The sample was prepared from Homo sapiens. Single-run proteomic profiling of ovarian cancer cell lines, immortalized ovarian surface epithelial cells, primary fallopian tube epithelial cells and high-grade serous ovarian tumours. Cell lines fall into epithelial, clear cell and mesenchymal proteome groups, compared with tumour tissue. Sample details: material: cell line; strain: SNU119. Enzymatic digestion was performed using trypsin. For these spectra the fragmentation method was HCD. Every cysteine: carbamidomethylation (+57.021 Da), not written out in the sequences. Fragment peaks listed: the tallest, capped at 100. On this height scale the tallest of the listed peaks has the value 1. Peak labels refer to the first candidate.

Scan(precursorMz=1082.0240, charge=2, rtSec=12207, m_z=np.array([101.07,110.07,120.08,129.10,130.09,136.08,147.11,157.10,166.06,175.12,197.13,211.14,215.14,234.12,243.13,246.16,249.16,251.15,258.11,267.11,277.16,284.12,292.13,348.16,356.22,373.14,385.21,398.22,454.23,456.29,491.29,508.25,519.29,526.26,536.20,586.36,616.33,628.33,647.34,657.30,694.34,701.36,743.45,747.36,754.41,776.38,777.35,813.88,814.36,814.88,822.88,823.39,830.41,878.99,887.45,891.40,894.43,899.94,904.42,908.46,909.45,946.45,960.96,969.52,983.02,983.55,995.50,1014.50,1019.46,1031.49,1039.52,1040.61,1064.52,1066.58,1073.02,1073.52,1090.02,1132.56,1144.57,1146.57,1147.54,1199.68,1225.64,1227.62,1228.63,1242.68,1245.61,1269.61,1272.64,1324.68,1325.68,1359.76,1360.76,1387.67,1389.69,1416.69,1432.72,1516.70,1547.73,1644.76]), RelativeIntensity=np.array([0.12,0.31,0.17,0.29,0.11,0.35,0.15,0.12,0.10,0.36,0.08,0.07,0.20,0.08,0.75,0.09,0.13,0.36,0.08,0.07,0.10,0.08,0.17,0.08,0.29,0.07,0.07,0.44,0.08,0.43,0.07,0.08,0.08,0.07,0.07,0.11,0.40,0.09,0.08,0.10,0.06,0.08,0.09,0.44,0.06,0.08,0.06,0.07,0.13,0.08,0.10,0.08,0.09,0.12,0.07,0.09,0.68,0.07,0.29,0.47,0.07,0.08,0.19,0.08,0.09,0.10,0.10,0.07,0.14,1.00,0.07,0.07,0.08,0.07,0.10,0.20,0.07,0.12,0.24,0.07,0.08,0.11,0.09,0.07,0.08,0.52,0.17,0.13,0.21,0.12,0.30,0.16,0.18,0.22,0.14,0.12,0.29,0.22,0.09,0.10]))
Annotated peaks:
y1	175.12
y2	246.16
y4	456.29
y5	616.33
y6	747.36
y7	894.43
y8	1031.49
y9	1144.57
y10	1272.64
y11	1387.67
y11^2	694.34
y12	1516.70
y13	1644.76
y13^2	822.88
y14^2	904.42
y15^2	960.96
b2	243.13
b3	356.22
b4	519.29
b5	647.34
b6	776.38
b7	891.40
b8	1019.46
b9	1132.56
b10	1269.61
b11	1416.69
b12	1547.73
y13-H2O^2	813.88
y13-NH3^2	814.36
a2	215.14
a4	491.29
prec-H2O^2	1073.02
prec-NH3^2	1073.52
int(PL)	211.14
int(IY-CO)	249.16
int(IH)	251.15
int(QE)	258.11
int(IY)	277.16
int(YQ)	292.13
int(QED)	373.14
int(IHF)	398.22
int(YQED)	536.20
imm. Q	101.07
imm. H	110.07
imm. F	120.08
imm. Y	136.08
Candidates: {"LEIYQEDQIHFMCPLAR": "99%"}
Elemental formula: C96H147N25O28S2; Mass error: +2.1 ppm; Backbone bonds with an ion: 14 of 16; Species: Homo sapiens; Order not fixed by the main ion series: L1-E2, P14-L15